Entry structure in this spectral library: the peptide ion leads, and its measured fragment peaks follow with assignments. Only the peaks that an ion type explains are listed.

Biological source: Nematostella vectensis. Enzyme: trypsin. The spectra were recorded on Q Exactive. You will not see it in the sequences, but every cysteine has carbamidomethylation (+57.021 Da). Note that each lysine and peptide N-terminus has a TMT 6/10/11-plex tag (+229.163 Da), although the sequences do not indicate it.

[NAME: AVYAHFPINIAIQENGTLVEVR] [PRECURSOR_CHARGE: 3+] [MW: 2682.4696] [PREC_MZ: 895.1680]
Peak m/z	Relative	Annotation
110.071	71	immonium H
111.073	3	immonium H isotope
120.081	16	immonium F
136.075	3	immonium Y
175.118	16	y1
183.149	17	int PI-CO
200.139	4	int IN-CO
211.143	10	int PI
228.134	5	int IN
230.170	20	whole tag
274.186	19	y2
299.170	4	int NIA
301.206	5	b1
325.186	30	int PIN
400.274	9	b2
403.229	5	y3
438.270	8	int PINI
502.297	3	y4
509.308	5	int PINIA
563.338	16	b3
606.380	3	a4
634.374	63	b4
743.438	21	a5
771.433	100	b5
887.491	12	y8
890.508	14	a6
918.501	56	b6
1015.553	8	b7
1016.534	13	y9
1100.643	4	a8
1126.583	4	y10-H2O
1128.637	9	b8
1144.592	18	y10
1214.683	6	a9
1242.679	28	b9
1257.677	15	y11
1327.768	5	a10
1328.713	17	y12
1355.763	14	b10
1426.799	11	b11
1441.796	5	y13
1555.838	7	y14
1765.977	5	y16
$$$$
Confidence: secure

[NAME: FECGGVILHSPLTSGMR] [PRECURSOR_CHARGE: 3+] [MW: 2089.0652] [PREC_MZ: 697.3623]
Peak m/z	Relative	Annotation
104.053	2	immonium M
110.071	100	immonium H
112.087	2	immonium R-NH3
120.081	5	immonium F
158.092	4	y1-NH3
175.118	18	y1
183.148	3	int PL-CO
185.091	2	int SP
197.103	4	int HS-CO
211.143	2	int PL
223.155	5	int LH-CO
225.097	17	int HS
230.169	20	whole tag
251.149	8	int LH
338.181	4	int LHS
346.154	2	y3-NH3
377.237	4	b1
433.184	3	y4-NH3
450.211	4	y4
506.280	7	b2
534.233	2	y5-NH3
551.259	6	y5
664.342	4	y6
666.309	5	b3
723.329	7	b4
743.382	2	y7-H2O
752.360	2	a5
761.394	64	y7
780.351	50	b5
830.415	5	y8-H2O
848.426	51	y8
851.425	27	a6
879.419	75	b6
964.511	3	a7
967.475	16	y9-H2O
985.484	33	y9
992.503	46	b7
1077.591	3	a8
1080.559	2	y10-H2O
1098.568	11	y10
1105.586	28	b8
1211.652	3	y11
1242.645	3	b9
$$$$
Confidence: secure